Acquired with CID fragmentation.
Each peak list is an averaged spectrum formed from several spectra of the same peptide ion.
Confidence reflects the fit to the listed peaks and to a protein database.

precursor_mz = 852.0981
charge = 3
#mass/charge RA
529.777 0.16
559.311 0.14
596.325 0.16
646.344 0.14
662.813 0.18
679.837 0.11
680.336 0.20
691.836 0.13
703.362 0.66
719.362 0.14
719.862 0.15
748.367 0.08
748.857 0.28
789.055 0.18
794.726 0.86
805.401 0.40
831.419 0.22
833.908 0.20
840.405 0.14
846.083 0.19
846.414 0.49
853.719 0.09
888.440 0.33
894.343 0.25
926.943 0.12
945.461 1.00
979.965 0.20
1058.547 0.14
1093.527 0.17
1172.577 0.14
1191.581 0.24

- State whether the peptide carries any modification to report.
  Modifications to report: none.

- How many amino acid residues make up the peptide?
  A total of 24 residues.

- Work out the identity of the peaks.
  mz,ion
559.311,y5
646.344,y6
703.362,y7
831.419,y8
888.440,y9
945.461,y10
1058.547,y11
529.777,y11^2
1172.577,y12
679.837,y13^2
979.965,y18^2
1093.527,y20^2
1191.581,y22^2
794.726,y22^3
596.325,b6
691.836,b12^2
748.857,b13^2
805.401,b14^2
833.908,b15^2
846.083,precursor-H2O^3
846.414,precursor-NH3^3

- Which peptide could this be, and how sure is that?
  ATPVNLAQHTYWNLGGQGSGDVLR
P(correct): 0.99